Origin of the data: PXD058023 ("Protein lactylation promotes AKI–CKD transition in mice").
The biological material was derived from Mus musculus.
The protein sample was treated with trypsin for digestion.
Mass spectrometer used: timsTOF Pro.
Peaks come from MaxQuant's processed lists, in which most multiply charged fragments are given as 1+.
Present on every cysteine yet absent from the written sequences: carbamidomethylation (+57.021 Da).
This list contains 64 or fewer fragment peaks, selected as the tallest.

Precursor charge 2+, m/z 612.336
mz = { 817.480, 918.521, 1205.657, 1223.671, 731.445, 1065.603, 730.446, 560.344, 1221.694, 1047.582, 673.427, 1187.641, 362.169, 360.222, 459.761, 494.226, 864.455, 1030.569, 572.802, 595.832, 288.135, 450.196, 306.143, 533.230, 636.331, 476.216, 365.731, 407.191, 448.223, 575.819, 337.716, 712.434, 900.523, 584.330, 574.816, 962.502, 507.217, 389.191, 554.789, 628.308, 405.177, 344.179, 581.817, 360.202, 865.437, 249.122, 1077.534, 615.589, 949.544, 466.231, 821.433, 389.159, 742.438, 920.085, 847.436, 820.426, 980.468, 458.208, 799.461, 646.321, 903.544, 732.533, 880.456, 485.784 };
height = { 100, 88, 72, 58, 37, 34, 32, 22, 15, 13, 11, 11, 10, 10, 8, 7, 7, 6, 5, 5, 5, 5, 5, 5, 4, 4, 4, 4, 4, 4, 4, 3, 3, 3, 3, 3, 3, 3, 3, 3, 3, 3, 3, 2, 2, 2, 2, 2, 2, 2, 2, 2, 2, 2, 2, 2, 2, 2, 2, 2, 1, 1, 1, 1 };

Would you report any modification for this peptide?
Yes, list lactylation on K8.

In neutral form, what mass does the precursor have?
1222.657 Da, which is the difference m/z − 1.00728 multiplied by 2.

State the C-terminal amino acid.
K = lysine.

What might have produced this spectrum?
GTFTSGLK(lac)GGVK
Probability correct: 0.90

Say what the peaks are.
249.122 = internal TF, 288.135 = b3-H2O, 306.143 = b3, 360.222 = y4, 365.731 = y7 2+, 407.191 = b4, 459.761 = y9 2+, 466.231 = a5, 476.216 = b5-H2O, 494.226 = b5, 533.230 = b6-H2O, 560.344 = y5, 574.816 = y11-H2O 2+, 646.321 = b7-H2O, 673.427 = y6, 730.446 = y7, 799.461 = y8-H2O, 817.480 = y8, 847.436 = b8-NH3, 864.455 = b8, 900.523 = y9-H2O, 918.521 = y9, 1047.582 = y10-H2O, 1065.603 = y10, 1223.671 = prec

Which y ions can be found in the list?
y4, y5, y6, y7, y8, y9 and y10.